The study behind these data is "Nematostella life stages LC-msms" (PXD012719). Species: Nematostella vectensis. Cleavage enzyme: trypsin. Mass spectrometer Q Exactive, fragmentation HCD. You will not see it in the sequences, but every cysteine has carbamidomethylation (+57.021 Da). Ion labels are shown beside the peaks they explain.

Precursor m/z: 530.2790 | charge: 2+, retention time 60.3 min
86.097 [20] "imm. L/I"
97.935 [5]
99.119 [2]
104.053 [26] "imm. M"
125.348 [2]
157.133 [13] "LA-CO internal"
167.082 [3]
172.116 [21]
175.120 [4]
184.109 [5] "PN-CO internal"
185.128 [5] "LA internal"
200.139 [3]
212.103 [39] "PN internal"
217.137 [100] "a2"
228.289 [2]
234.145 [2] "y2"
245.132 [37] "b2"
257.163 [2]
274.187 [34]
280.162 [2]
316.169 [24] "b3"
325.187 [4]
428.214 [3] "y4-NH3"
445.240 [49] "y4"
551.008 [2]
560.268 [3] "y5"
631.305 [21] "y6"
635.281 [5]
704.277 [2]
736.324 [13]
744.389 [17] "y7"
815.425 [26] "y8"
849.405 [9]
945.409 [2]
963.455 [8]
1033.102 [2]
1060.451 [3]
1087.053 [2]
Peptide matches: {"MLAIADPNSK": "very strong, 99%"}
PTMs: none | Formula: C45H78N12O15S | Calculated mass: 1058.5430 Da | Bonds covered: 6 of 9 | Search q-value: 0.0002 | From protein: EF-hand domain-containing protein (NEMVEDRAFT_v1g247005, A7SRU9) | Location: 120-129 | Species: Nematostella vectensis | Observed mass: 1058.543 Da | Order taken from the database: M1-L2, P7-N8, S9-K10